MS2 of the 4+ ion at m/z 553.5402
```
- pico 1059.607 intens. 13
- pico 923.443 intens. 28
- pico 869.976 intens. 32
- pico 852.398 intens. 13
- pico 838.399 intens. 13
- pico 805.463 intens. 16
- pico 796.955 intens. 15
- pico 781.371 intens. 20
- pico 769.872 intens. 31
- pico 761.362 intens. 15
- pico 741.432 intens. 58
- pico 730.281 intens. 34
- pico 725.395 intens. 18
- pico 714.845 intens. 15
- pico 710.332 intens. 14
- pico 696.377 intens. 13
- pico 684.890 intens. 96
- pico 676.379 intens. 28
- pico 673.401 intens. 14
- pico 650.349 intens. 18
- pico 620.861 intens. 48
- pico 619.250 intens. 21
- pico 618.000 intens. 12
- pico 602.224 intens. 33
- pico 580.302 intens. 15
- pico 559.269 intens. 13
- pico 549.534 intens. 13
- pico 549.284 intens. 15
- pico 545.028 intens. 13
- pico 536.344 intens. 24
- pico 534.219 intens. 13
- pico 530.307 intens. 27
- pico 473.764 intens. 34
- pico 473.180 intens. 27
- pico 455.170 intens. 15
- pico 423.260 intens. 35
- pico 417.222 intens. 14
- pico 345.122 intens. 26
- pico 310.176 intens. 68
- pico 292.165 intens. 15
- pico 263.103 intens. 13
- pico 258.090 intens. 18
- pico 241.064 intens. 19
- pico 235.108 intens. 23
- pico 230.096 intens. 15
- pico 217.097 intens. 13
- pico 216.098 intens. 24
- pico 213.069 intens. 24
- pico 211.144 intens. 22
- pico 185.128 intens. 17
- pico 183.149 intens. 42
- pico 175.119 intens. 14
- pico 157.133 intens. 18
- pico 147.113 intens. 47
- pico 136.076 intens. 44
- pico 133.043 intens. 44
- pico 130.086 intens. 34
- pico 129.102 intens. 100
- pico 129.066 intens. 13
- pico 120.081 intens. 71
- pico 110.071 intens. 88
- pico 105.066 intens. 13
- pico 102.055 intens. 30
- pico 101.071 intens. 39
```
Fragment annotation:
y1: 147.113
y2: 310.176
y3: 423.260
y4: 536.344
y5: 673.401
y10^2+: 620.861
y11^2+: 684.890
y12^2+: 741.432
y13^2+: 805.463
y14^2+: 869.976
b2: 258.090
b3: 345.122
b4: 473.180
b5: 602.224
b6: 730.281
b13^2+: 769.872
b14^2+: 838.399
b14^3+: 559.269
y1-H2O: 129.102
y1-NH3: 130.086
y2-H2O: 292.165
y11-NH3^2+: 676.379
y13-NH3^2+: 796.955
b4-H2O: 455.170
b13-NH3^2+: 761.362
a1: 133.043
a2: 230.096
precursor-NH3^4+: 549.284
int. SQ: 216.098
Imm-Q: 101.071
Imm-E: 102.055
Imm-H: 110.071
Imm-Y: 136.076
precursor-NH3^4+ iso1: 549.534
Peptide candidates:
1. C(cam)PSQEQIQSRPVQHLIYK (confidence 98%)
Modified residues: carbamidomethylation on C1
Theoretical neutral mass: 2210.1266 Da
Precursor mass error: +2.3 ppm
Bonds covered: 12 of 17
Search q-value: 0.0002
Protein match: Fibroleukin (FGL2, Q14314)
Protein positions: 194-211
Species: Homo sapiens

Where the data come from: The sample comes from Homo sapiens. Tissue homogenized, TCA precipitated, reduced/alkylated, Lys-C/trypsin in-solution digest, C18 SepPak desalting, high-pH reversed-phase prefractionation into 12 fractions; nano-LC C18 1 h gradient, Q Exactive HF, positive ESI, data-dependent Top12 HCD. Sample conditions: material: right atrium biopsy; clinical group: mitral valve regurgitation; fraction: 7. Digestion enzyme: trypsin. MS2 fragmentation method: HCD.